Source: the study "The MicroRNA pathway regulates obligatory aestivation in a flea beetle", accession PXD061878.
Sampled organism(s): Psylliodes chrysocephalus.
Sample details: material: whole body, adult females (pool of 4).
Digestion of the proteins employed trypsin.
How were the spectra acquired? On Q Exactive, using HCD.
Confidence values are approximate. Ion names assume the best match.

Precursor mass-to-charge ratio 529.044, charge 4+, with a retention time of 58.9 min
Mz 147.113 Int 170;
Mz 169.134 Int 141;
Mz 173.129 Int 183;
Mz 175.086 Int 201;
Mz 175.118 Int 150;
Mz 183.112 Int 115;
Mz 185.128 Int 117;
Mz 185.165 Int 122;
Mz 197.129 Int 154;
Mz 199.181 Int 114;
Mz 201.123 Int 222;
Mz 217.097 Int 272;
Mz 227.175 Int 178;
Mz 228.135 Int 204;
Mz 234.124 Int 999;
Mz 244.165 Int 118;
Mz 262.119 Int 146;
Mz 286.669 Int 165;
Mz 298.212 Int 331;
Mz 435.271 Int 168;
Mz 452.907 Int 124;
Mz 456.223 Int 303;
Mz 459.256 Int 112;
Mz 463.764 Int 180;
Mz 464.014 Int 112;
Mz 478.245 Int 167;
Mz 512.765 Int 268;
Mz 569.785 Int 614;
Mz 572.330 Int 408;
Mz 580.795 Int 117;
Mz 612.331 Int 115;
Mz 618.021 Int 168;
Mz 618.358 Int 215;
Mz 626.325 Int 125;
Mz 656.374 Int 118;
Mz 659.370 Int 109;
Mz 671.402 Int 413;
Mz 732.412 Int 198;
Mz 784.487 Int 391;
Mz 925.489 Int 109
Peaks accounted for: y1 = 175.118 | a2 = 234.124 | b2 = 262.119 | y4++ = 286.669 | y3 = 435.271 | y16++++ = 463.764 | y16++++ isotope = 464.014 | y4 = 572.330 | y16+++ = 618.021 | y16+++ isotope = 618.358 | y11++ = 656.374 | y5 = 671.402 | y6 = 784.487
Proposed peptide: NFPSDKITQANILVHIFR
Confidence in the match: 0.90
Modifications: none | Molecular formula: C97H153N27O26 | Monoisotopic mass: 2112.1480 Da | Intensity explained: 42% | Bonds covered: 7 of 17 | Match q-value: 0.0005 | Measured neutral mass: 2112.147 Da | Order taken from the database: N1-F2, P3-I7, T8-I12, I16-F17